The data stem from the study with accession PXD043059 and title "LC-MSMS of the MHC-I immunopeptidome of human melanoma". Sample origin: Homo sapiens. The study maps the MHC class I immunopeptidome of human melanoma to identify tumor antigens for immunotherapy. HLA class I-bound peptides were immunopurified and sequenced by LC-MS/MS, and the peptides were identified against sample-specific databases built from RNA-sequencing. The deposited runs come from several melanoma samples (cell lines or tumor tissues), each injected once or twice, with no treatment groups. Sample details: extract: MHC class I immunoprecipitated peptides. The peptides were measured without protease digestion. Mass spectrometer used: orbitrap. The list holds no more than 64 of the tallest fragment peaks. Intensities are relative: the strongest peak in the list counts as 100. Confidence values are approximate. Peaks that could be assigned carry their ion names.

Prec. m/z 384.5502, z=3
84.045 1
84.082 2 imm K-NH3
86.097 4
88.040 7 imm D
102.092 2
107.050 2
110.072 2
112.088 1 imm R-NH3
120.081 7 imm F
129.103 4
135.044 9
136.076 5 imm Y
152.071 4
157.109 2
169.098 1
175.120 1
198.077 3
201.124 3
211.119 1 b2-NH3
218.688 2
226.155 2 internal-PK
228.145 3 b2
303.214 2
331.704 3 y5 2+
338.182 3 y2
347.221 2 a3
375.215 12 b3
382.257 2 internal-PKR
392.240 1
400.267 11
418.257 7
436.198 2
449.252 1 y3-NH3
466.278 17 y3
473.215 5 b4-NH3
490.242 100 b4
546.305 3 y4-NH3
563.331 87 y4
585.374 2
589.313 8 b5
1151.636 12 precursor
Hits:
- RAFDVPKRY - very high
Modified residues: none
Formula: C53H82N16O13
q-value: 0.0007
From protein: Polyprenal reductase (SRD5A3, Q9H8P0)
Residues: 67-75
Protein's organism: Homo sapiens
Order taken from the database: R1-A2, R8-Y9